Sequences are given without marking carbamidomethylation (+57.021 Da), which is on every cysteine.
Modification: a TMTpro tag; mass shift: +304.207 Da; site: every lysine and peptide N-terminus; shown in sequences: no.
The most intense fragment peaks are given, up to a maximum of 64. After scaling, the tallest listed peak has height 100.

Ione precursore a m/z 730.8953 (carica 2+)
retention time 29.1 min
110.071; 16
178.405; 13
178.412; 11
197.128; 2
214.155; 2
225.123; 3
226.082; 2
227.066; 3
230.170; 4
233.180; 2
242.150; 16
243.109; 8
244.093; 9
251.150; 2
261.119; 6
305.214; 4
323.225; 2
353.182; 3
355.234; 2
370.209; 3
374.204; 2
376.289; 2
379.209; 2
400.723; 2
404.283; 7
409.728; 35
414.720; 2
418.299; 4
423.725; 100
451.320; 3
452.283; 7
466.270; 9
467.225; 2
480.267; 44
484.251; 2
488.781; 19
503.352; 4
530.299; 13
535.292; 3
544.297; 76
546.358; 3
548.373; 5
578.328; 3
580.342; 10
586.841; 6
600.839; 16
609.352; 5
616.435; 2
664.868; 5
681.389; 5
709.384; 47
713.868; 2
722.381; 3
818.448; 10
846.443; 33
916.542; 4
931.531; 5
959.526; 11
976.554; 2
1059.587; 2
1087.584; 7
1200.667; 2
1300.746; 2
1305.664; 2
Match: FQEHLQLQN
Match confidence: confident
Not ruled out: nothing close
PTMs: only the fixed ones | Theoretical neutral mass: 1459.7744 Da | Precursor error: +1.1 ppm | Backbone bonds with an ion: 8 of 8 | Source protein: Clathrin heavy chain 1 (CLTC, Q00610) | Position in protein: 9-17 | Taxon: Homo sapiens | Observed mass: 1459.776 Da
Assignments: {"b4 2+": 423.73, "b6 2+": 544.30, "b3": 709.38, "b5 2+": 480.27, "b4": 846.44, "imm. H": 110.07, "LQ internal": 242.15, "b7 2+": 600.84, "b5": 959.53, "b2": 580.34, "a4": 818.45, "y2-NH3": 244.09, "y2-H2O": 243.11, "b1": 452.28, "b6": 1087.58, "y2": 261.12, "a3": 681.39, "b8 2+": 664.87, "a5": 931.53, "whole tag": 305.21, "precursor-NH3 2+": 722.38, "b6-H2O 2+": 535.29, "QLQ internal": 370.21, "y4-H2O": 484.25, "b4-H2O 2+": 414.72, "y3": 374.20, "HL internal": 251.15, "LQ-CO internal": 214.16, "HLQ internal": 379.21, "LQL internal": 355.23, "a6": 1059.59, "b7": 1200.67}

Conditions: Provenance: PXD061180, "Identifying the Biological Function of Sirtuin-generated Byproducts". Derived from Homo sapiens. Conditions of this sample: strain: HCT116; material: cell lysate; extract: soluble fraction after 48-58 °C heat gradient; multiplexed treatments: water control, O-acetyl-ADP-ribose, ADP-ribose, nicotinamide, NAD, AMP (1 mM each). Enzymatic digestion was performed using trypsin. Setup: Orbitrap Fusion Lumos, HCD.